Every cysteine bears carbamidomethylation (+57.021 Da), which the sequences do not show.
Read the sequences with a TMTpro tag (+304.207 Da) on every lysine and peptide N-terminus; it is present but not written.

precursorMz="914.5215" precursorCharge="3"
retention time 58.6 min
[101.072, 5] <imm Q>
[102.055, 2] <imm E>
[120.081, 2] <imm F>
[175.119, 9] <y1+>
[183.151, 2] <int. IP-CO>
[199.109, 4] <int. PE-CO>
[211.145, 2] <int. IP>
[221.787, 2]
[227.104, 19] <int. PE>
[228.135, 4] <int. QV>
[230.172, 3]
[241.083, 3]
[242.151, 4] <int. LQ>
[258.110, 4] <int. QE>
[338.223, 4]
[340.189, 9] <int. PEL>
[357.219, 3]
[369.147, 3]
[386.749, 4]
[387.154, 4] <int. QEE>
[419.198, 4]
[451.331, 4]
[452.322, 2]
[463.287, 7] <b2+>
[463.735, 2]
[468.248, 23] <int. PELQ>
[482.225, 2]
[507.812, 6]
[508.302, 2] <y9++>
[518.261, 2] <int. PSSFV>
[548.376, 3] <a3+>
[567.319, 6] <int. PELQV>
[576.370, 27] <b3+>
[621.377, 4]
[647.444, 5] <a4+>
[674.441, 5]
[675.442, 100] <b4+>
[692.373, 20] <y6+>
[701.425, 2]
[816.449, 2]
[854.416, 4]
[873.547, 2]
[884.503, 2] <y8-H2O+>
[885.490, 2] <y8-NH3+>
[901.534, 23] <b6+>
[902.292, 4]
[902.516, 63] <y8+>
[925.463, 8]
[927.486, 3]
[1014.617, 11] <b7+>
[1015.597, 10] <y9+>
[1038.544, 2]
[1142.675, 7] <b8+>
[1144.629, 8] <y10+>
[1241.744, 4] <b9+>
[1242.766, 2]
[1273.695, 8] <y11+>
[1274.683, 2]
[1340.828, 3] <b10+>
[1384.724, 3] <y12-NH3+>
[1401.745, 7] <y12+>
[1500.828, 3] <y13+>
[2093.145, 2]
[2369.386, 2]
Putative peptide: GTIVPELQVVQEEIPIPSSFVR, 99%
Modifications: only the fixed ones
Monoisotopic mass: 2740.5336 Da
Matched intensity: 83%
Cleavages seen: 14 of 21
Organism: Mus musculus
Neutral mass: 2740.543 Da
Order taken from the database: G1-T2, P5-E6, P15-I16, P17-V21

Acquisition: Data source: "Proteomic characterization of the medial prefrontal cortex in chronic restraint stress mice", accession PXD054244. The sample originates from Mus musculus. Sample details: material: medial prefrontal cortex. Protein digestion was performed with trypsin. The instrument was Orbitrap Fusion Lumos.